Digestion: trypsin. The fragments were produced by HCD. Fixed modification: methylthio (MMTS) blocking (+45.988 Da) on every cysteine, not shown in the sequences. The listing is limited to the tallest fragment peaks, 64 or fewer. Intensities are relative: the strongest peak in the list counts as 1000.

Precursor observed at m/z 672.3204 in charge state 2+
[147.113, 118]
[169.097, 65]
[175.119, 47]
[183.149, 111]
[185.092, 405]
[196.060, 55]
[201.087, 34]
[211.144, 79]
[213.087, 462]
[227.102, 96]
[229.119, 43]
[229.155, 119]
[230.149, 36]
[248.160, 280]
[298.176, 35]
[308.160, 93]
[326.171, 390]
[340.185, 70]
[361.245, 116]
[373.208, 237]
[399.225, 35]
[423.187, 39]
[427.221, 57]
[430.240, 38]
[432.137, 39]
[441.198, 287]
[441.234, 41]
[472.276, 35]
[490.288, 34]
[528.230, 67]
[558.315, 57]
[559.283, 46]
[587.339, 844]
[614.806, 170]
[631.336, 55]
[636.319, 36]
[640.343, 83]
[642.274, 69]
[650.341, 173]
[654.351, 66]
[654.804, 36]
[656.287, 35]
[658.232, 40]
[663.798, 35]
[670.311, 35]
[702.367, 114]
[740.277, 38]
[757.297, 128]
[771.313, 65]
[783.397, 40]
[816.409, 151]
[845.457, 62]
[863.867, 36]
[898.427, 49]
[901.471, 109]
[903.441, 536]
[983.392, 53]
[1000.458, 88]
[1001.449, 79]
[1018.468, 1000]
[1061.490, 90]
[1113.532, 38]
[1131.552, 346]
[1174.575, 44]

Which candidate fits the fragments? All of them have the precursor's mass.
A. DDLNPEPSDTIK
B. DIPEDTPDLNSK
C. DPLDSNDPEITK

C
Tally of matched b and y ions: 4 for A, 5 for B and 18 for C.

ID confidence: confident
Interpreted peaks:
y1: 147.113
y2: 248.160
y3: 361.245
y4: 490.288
y5: 587.339
y6: 702.367
y7: 816.409
y8: 903.441
y9: 1018.468
y10: 1131.552
y11(2+): 614.806
b2: 213.087
b3: 326.171
b4: 441.198
b5: 528.230
b6: 642.274
b7: 757.297
b9: 983.392
y2-H2O: 230.149
y4-H2O: 472.276
y9-H2O: 1000.458
y9-NH3: 1001.449
y10-H2O: 1113.532
b3-H2O: 308.160
b4-H2O: 423.187
b7-NH3: 740.277
a2: 185.092
a3: 298.176
internal-PL-CO: 183.149
internal-PL: 211.144
internal-PE: 227.102
internal-LD: 229.119
internal-PEI: 340.185
internal-DSND: 432.137
internal-PEIT: 441.234